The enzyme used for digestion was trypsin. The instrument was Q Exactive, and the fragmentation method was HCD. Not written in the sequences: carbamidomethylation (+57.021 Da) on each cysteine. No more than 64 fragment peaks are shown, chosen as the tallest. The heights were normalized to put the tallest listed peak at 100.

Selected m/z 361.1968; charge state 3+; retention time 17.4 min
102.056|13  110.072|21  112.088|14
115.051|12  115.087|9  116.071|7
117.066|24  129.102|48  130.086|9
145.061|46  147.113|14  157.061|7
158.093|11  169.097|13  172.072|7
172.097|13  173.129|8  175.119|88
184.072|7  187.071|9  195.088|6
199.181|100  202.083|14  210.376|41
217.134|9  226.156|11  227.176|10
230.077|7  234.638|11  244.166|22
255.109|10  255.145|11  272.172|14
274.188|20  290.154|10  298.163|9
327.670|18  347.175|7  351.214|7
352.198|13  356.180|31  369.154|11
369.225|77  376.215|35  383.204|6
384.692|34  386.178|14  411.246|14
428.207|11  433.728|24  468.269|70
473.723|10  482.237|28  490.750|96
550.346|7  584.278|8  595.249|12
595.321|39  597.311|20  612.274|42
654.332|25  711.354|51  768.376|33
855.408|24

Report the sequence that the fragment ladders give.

The precursor has m/z 361.1968 and charge 3+, which gives a neutral mass of 1080.569 Da.

Here is the y series, read from the C-terminus and starting from water plus a proton (19.018):
y1 175.119: +156.101 = R
y2 274.188: +99.069 = V
y3 411.246: +137.058 = H
y4 468.269: +57.023 = G
y5 597.311: +129.042 = E
y6 654.332: +57.021 = G
y7 711.354: +57.022 = G
y8 768.376: +57.022 = G
y9 855.408: +87.032 = S
MH+ - last y ion: 226.17 = perhaps L/I + L/I

From these steps alone: <gap 226.17>SGGGEGHVR.

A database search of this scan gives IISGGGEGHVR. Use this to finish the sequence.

226.17 = II (calculated 226.168)
Peptide mass: 1080.568 Da (calculated).

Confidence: 0.99
Peak annotations:
102.056  imm E
110.072  imm H
112.088  imm R-NH3
115.051  internal GG
117.066  internal SG-CO
145.061  internal SG
158.093  y(1)-NH3+
172.072  internal GGG
175.119  y(1)+
184.072  internal SGG-H2O
187.071  internal GE
195.088  internal GH
199.181  a(2)+
202.083  internal SGG
227.176  b(2)+
234.638  y(4)++
274.188  y(2)+
290.154  y(5)-H2O++
327.670  y(6)++
347.175  y(7)-H2O++
356.180  y(7)++
384.692  y(8)++
411.246  y(3)+
428.207  y(9)++
468.269  y(4)+
597.311  y(5)+
654.332  y(6)+
711.354  y(7)+
768.376  y(8)+
855.408  y(9)+